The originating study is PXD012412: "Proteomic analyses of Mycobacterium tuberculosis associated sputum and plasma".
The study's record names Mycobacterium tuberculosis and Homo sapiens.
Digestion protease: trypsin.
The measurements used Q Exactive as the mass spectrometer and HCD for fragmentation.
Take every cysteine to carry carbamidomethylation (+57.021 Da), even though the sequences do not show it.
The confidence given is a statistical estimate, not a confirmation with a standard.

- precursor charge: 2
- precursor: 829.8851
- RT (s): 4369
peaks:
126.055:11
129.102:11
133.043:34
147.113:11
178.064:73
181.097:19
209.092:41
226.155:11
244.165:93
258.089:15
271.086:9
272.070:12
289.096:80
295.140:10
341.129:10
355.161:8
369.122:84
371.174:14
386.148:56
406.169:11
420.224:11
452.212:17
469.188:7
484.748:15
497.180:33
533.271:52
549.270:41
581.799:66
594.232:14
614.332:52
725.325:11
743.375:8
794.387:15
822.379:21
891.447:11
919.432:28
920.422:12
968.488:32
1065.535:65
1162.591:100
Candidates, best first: {"(-17.03)-QPCQPPPQEPCIPK": 0.99}
Modified residues: cyclisation to pyroglutamate on the N-terminus
Chemical formula: C72H111N19O22S2
Monoisotopic mass: 1657.7592 Da
Error: -2.2 ppm
Bonds covered: 9 of 13
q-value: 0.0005
Neutral mass: 1657.756 Da
Order not shown by the fragments: Q1-P2, P7-Q8, P10-I12
Peak labels:
1162.591,y10
244.165,y2
369.122,b3
289.096,CQ internal
581.799,y10²⁺
1065.535,y9
386.148,PCQ internal
614.332,y5
533.271,y9²⁺
209.092,b2
133.043,immonium C(cam)
497.180,b4
968.488,y8
181.097,a2
452.212,PPQE internal
258.089,PC internal
484.748,y8²⁺
371.174,PCI internal
594.232,b5
147.113,y1
420.224,QPPP internal
129.102,y1-H2O
725.325,PQEPCI internal
226.155,y2-H2O
341.129,a3
355.161,PQE internal
743.375,y6
469.188,a4